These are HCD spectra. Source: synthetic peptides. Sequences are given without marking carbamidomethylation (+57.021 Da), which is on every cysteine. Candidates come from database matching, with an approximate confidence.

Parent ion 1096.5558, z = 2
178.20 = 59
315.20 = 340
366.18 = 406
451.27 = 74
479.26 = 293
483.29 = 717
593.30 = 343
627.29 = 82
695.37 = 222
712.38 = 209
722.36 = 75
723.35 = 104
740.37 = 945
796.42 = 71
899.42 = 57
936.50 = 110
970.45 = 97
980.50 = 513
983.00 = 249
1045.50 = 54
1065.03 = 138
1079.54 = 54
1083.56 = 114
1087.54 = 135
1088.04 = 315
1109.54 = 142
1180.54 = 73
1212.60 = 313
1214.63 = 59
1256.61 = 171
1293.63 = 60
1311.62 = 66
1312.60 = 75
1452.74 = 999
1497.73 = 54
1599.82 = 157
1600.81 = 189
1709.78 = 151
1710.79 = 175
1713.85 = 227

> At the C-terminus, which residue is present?
Lysine, symbol K.

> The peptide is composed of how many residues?
20 amino acid residues.

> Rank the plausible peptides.
  LDHINFPVFEPSTPDPAPAK (confidence 0.99)

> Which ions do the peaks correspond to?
[(315.20, "y(3)"), (483.29, "y(5)"), (695.37, "y(7)"), (796.42, "y(8)"), (980.50, "y(10)"), (1109.54, "y(11)"), (1256.61, "y(12)"), (1452.74, "y(14)"), (1599.82, "y(15)"), (1713.85, "y(16)"), (366.18, "b(3)"), (479.26, "b(4)"), (593.30, "b(5)"), (740.37, "b(6)"), (936.50, "b(8)"), (1083.56, "b(9)"), (1212.60, "b(10)"), (1497.73, "b(13)"), (722.36, "b(6)-H2O"), (723.35, "b(6)-NH3"), (451.27, "a(4)"), (712.38, "a(6)"), (1087.54, "prec-H2O²⁺"), (1088.04, "prec-NH3²⁺")]

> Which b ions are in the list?
b3, b4, b5, b6, b8, b9, b10 and b13.